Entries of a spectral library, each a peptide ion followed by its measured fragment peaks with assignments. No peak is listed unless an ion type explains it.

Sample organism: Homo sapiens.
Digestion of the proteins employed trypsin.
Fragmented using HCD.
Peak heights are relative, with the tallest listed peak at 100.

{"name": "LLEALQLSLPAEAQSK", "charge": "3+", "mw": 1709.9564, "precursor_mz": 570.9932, "peaks": [[101.071,24.4,"immonium Q"],[102.055,10.9,"immonium E"],[129.102,16.0,"y1-H2O+"],[130.086,7.2,"y1-NH3+"],[147.112,9.4,"y1+"],[199.180,35.4,"a2+"],[227.175,25.9,"b2+"],[234.144,8.2,"y2+"],[298.140,10.9,"internal-PAE"],[313.188,6.6,"internal-ALQ"],[314.170,8.9,"internal-LEA"],[356.218,5.9,"b3+"],[365.689,71.1,"y7++"],[369.179,6.3,"internal-PAEA"],[427.255,15.2,"b4+"],[433.242,14.1,"y4+"],[442.226,7.3,"internal-EALQ"],[540.340,14.4,"b5+"],[562.282,14.7,"y5+"],[633.317,19.6,"y6+"],[668.399,16.3,"b6+"],[730.371,100.0,"y7+"],[843.460,8.8,"y8+"],[850.503,8.0,"b8-H2O+"],[930.489,9.7,"y9+"]]}
Posterior probability: 99%